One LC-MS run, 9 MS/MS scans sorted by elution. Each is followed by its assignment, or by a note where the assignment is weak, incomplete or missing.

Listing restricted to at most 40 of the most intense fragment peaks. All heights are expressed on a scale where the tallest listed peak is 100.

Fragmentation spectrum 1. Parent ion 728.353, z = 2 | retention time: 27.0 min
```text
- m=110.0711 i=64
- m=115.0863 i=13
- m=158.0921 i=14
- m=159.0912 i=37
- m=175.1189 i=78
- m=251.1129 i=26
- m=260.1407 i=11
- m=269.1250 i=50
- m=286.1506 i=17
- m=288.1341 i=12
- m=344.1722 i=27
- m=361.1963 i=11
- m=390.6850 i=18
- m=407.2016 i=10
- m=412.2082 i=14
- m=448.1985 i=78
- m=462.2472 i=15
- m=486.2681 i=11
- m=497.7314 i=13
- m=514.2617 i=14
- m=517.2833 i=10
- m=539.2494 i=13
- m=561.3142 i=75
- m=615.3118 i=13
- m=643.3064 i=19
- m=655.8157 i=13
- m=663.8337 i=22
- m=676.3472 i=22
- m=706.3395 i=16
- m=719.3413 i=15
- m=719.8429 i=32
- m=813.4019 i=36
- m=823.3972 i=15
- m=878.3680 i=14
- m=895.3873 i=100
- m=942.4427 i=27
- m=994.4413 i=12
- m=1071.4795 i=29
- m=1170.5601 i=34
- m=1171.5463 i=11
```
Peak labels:
- 175.1189: y1
- 361.1963: y2
- 462.2472: y3
- 561.3142: y4
- 676.3472: y5
- 813.4019: y6
- 407.2016: y6^2+
- 942.4427: y7
- 1071.4795: y8
- 1170.5601: y9
- 663.8337: y10^2+
- 286.1506: b2
- 514.2617: b4
- 643.3064: b5
- 390.6850: b6^2+
- 895.3873: b7
- 448.1985: b7^2+
- 994.4413: b8
- 497.7314: b8^2+
- 158.0921: y1-NH3
- 344.1722: y2-NH3
- 269.1250: b2-NH3
- 878.3680: b7-NH3
- 539.2494: b9-H2O^2+
- 486.2681: a4
- 615.3118: a5
- 719.3413: parent-H2O^2+
- 719.8429: parent-NH3^2+
- 260.1407: TW-CO internal
- 288.1341: TW internal
- 110.0711: Imm-H
- 159.0912: Imm-W
Sequence: ERVEEHDVTWR (99%)
Elemental formula: C62H94N20O21 | Backbone bonds with an ion: 10 of 10 | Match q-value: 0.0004 | Observed mass: 1454.691 Da

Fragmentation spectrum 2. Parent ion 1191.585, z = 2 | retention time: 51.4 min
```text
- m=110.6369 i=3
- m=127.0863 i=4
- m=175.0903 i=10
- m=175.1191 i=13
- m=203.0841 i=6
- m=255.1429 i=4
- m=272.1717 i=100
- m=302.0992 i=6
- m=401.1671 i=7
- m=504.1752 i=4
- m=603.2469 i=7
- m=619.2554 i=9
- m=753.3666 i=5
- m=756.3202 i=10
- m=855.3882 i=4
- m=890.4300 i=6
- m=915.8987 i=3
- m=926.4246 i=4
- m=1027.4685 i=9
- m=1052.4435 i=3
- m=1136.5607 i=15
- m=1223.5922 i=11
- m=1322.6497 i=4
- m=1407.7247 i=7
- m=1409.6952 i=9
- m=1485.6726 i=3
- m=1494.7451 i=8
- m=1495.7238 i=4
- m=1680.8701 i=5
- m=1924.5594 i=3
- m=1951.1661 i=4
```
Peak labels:
- 175.1191: y1
- 272.1717: y2
- 753.3666: y7
- 890.4300: y8
- 1027.4685: y9
- 1407.7247: y13
- 1494.7451: y14
- 1680.8701: y16
- 203.0841: b2
- 603.2469: b6
- 255.1429: y2-NH3
- 175.0903: a2
- 302.0992: DGE internal
- 401.1671: VDGE internal
Sequence: AMVDGEVSVSPLAVHHGHATDPR (90%)
Elemental formula: C101H160N32O33S | Backbone bonds with an ion: 10 of 22 | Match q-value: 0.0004 | Observed mass: 2381.155 Da

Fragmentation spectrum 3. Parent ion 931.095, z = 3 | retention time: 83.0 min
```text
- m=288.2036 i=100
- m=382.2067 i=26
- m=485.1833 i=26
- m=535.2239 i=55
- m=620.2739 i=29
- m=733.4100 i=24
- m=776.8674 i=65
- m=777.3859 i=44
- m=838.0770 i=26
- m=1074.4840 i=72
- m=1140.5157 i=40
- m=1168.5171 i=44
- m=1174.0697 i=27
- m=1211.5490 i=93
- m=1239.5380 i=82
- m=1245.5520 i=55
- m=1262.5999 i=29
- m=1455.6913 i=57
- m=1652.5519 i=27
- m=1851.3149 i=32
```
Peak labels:
- 288.2036: y2
- 1074.4840: y9
- 1245.5520: y11
- 1455.6913: y13
- 776.8674: y14^2+
- 535.2239: b9^2+
- 1168.5171: b10
- 1239.5380: b11
- 620.2739: b11^2+
- 1140.5157: a10
- 1211.5490: a11
- 382.2067: PLGN internal
Sequence: MDEHTRDPSVAPPLGNPTGWDDDLR (90%)
Elemental formula: C118H179N35O42S | Backbone bonds with an ion: 7 of 24 | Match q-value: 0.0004 | Observed mass: 2790.263 Da

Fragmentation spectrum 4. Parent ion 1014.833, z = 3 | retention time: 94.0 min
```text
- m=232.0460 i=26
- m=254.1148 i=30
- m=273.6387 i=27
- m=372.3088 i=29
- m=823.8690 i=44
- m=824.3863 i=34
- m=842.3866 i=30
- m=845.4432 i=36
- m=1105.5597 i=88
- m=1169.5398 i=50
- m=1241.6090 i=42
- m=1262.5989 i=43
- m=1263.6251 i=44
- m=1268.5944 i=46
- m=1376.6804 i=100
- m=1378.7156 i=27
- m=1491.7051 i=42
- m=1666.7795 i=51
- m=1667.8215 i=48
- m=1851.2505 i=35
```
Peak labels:
- 845.4432: y9
- 1105.5597: y11
- 1376.6804: y14
- 1491.7051: y15
- 1169.5398: b10
- 1268.5944: b11
- 1666.7795: b15
- 1262.5989: y13-NH3
Sequence: YYRDQGETVGVIAVDPSSPYTGGAVLGDR (60%)
Observed mass: 3041.477 Da

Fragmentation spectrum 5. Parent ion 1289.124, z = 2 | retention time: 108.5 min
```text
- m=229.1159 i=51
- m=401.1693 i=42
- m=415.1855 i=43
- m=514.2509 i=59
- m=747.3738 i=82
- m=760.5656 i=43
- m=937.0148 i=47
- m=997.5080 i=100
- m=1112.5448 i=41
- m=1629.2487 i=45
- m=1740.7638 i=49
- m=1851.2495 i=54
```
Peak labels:
- 747.3738: y7
- 997.5080: y9
- 1112.5448: y10
- 1740.7638: y16
- 514.2509: b5
- 229.1159: DI internal
Sequence: VDIDALPIPESEADDHLPAAEGFR (60%)
Observed mass: 2576.233 Da

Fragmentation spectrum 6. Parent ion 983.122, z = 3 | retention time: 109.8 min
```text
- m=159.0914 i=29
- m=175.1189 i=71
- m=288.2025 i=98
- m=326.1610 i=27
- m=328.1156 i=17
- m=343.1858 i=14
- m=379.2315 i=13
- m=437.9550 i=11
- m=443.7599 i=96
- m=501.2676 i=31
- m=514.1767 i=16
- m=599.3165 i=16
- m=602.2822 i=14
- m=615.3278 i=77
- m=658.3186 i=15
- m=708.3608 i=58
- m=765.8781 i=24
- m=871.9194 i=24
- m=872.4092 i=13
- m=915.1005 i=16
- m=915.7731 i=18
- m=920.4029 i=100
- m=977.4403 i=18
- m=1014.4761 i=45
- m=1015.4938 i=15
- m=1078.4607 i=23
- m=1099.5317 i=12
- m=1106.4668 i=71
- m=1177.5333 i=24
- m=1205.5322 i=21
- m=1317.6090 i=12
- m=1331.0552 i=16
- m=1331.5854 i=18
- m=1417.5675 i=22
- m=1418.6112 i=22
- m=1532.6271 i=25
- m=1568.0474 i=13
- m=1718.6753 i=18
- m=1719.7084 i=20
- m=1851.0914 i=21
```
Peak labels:
- 175.1189: y1
- 288.2025: y2
- 379.2315: y6^2+
- 443.7599: y7^2+
- 501.2676: y8^2+
- 615.3278: y10^2+
- 708.3608: y12^2+
- 765.8781: y13^2+
- 871.9194: y15^2+
- 1014.4761: y18^2+
- 343.1858: b2
- 658.3186: b4
- 920.4029: b6
- 977.4403: b7
- 1106.4668: b8
- 1205.5322: b9
- 1532.6271: b12
- 1718.6753: b14
- 1099.5317: y9-NH3
- 326.1610: b2-NH3
- 1177.5333: a9
- 328.1156: PDD internal
- 514.1767: PDDAD internal
- 159.0914: Imm-W
Sequence: WREWFDGEVPDDADLDDERLAELR (99%)
Elemental formula: C129H187N35O45 | Backbone bonds with an ion: 14 of 23 | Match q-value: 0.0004 | Observed mass: 2946.344 Da

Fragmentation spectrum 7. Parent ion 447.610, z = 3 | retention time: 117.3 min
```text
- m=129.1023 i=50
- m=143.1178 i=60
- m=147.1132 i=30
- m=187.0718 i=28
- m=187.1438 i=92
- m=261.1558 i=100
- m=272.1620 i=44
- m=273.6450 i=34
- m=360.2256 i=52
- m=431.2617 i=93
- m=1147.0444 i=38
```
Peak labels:
- 147.1132: y1
- 261.1558: y2
- 360.2256: y3
- 431.2617: y4
- 272.1620: b3
- 129.1023: y1-H2O
- 187.1438: a2
- 187.0718: GE internal
Sequence: TLGIGELIIAVNK (90%)
Elemental formula: C61H109N15O18 | Backbone bonds with an ion: 5 of 12 | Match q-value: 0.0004 | Observed mass: 1339.808 Da

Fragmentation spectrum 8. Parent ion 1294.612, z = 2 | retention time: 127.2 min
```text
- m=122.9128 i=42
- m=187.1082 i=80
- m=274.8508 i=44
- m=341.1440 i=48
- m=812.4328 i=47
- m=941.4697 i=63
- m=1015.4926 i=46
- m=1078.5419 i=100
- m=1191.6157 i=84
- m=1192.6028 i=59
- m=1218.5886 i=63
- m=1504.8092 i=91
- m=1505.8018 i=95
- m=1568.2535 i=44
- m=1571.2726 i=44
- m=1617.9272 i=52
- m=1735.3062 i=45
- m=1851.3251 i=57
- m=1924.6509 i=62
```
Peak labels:
- 812.4328: y8
- 941.4697: y9
- 1078.5419: y10
- 1191.6157: y11
- 1504.8092: y14
- 187.1082: a2
- 341.1440: DPAG internal
- 1505.8018: y14 isotope
Sequence: DVDDDPAGDAIAELLHEAGHSVSVR (60%)
Observed mass: 2587.209 Da

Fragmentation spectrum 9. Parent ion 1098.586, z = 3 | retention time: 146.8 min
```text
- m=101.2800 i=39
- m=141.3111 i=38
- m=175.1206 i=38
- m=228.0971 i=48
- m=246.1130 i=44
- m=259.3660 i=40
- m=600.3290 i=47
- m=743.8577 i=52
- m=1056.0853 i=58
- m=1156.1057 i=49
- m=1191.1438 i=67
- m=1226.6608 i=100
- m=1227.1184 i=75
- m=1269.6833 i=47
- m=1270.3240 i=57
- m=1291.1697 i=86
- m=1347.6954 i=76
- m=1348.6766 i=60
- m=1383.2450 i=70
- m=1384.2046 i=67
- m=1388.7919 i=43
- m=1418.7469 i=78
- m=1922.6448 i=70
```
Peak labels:
- 175.1206: y1
- 743.8577: y15^2+
- 1191.1438: y25^2+
- 1226.6608: y26^2+
- 1291.1697: y27^2+
- 1347.6954: y28^2+
- 1383.2450: y29^2+
- 1418.7469: y30^2+
- 246.1130: b3
- 600.3290: b7
- 228.0971: b3-H2O
Sequence: SGTVLAALEAAEAAAVAVLVSESRPGGEGVGVAER (90%)
Elemental formula: C140H237N41O50 | Backbone bonds with an ion: 9 of 34 | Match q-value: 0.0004 | Observed mass: 3292.736 Da

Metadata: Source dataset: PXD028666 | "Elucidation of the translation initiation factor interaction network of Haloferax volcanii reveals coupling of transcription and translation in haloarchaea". Material from Haloferax volcanii was analysed. Experimental condition: material: cytoplasmic extract, nickel affinity eluate; extract: His6-tag co-affinity isolation, tryptic digest. Digestion of the proteins employed trypsin. Spectra from LTQ Orbitrap Velos, fragmentation method HCD.